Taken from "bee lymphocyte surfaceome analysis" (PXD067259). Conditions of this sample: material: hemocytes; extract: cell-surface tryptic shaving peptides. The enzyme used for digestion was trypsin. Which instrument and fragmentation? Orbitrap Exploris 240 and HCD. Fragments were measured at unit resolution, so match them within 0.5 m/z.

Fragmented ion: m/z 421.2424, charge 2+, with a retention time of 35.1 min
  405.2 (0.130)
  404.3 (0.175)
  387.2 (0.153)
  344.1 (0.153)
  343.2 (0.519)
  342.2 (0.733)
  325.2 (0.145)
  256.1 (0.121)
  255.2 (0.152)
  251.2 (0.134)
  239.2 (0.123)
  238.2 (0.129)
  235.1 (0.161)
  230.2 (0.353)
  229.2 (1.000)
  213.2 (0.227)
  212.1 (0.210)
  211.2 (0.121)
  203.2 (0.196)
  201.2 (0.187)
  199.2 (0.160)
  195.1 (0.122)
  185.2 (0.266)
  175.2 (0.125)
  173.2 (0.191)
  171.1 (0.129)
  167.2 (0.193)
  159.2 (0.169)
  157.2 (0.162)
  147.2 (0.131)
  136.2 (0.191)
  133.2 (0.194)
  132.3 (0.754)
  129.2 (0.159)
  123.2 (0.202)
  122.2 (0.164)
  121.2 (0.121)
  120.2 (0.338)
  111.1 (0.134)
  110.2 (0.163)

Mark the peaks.
132.3  y1
203.2  y2
387.2  y4
229.2  b2
342.2  b3
185.2  y2-H2O
211.2  b2-H2O
212.1  b2-NH3
325.2  b3-NH3
201.2  a2

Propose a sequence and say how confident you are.
NNLIPSAL 98%

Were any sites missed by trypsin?
It has none.